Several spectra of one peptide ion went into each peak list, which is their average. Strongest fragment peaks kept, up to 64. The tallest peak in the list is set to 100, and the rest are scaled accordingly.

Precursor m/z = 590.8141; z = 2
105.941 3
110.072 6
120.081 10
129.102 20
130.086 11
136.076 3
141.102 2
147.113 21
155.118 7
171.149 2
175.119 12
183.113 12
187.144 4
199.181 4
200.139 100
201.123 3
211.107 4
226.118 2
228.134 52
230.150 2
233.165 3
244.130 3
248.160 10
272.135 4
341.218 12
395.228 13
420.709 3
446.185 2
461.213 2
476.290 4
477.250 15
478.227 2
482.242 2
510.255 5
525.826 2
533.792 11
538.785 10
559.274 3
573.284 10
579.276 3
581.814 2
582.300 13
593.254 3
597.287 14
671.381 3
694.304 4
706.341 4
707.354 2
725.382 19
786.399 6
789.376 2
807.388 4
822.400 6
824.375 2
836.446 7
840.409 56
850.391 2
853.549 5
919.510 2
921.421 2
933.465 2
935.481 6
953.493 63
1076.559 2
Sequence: NLIDKSDFTK
How sure: 99%
Not ruled out: none found
Modifications: none
Matched intensity: 76%
Backbone bonds with an ion: 9 of 9
Residues the ladder does not order: none
Annotation: [(147.11, "y1"), (248.16, "y2"), (395.23, "y3"), (510.26, "y4"), (597.29, "y5"), (725.38, "y6"), (840.41, "y7"), (420.71, "y7^2"), (953.49, "y8"), (477.25, "y8^2"), (533.79, "y9^2"), (228.13, "b2"), (341.22, "b3"), (786.40, "b7"), (933.47, "b8"), (129.10, "y1-H2O"), (130.09, "y1-NH3"), (230.15, "y2-H2O"), (579.28, "y5-H2O"), (822.40, "y7-H2O"), (935.48, "y8-H2O"), (211.11, "b2-NH3"), (200.14, "a2"), (581.81, "precursor-H2O^2"), (582.30, "precursor-NH3^2"), (244.13, "int DK"), (446.19, "int DKSD"), (478.23, "int KSDF"), (120.08, "immonium F")]

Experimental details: Source species: Escherichia coli. Fragment ions were generated by HCD.